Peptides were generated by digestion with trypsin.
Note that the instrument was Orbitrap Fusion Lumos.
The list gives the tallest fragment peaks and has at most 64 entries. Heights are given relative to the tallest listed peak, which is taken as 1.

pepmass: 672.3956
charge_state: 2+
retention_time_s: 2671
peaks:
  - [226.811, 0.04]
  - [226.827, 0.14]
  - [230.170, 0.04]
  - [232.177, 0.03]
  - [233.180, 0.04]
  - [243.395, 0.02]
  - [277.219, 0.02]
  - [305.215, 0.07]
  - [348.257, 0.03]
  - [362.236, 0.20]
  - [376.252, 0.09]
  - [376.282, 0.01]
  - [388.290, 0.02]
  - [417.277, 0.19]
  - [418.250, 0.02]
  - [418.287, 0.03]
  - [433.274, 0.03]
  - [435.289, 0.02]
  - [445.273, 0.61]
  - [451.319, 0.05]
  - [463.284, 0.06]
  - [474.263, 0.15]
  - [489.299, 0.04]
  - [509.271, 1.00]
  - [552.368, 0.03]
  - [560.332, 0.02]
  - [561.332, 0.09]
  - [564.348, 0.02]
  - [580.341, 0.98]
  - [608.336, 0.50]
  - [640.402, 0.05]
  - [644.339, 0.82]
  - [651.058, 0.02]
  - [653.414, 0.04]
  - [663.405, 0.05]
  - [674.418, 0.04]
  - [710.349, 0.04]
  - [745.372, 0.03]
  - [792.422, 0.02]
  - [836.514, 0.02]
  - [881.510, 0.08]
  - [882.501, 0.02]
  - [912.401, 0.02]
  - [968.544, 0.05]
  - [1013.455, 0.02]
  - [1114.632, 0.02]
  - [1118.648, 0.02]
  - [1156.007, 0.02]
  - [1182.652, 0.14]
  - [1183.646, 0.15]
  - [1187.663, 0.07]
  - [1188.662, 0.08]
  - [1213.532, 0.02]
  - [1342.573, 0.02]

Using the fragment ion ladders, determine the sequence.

The neutral mass is 1342.777 Da for the 2+ precursor at m/z 672.3956.

Start at 19.018 (water plus a proton) and follow the y series from the C-terminus:
y1 451.319: +432.301 = K(+304.21)
y2 552.368: +101.049 = T
y3 653.414: +101.046 = T
y5 881.510: +228.096 = perhaps D + L/I, or E + V, or M + P, or N + N (order unknown)
y6 968.544: +87.034 = S
Difference between MH+ and the last y ion: 375.24 = A with the terminal +304.21

In the b series, reading runs from the N-terminus and begins at a proton (1.007):
b1 376.252: +375.245 = A with the terminal +304.21
b2 463.284: +87.032 = S
b3 560.332: +97.048 = P
b5 792.422: +232.090 = perhaps M + T (order unknown)
Last b ion to whole peptide (MH+, less water): 533.35 = perhaps K(+304.21) + T (order unknown)

b 560.332 plus y 653.414 differs from the neutral mass plus two protons by 131.05 = M

The matching sequence is (tmtpro)-ASPMTTK(tmtpro), which has a calculated mass of 1342.778 Da.

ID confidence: 99%
Annotation: 451.32: y1, 552.37: y2, 653.41: y3, 881.51: y5, 968.54: y6, 376.25: b1, 463.28: b2, 560.33: b3, 792.42: b5, 445.27: b2-H2O, 348.26: a1, 435.29: a2, 305.22: whole tag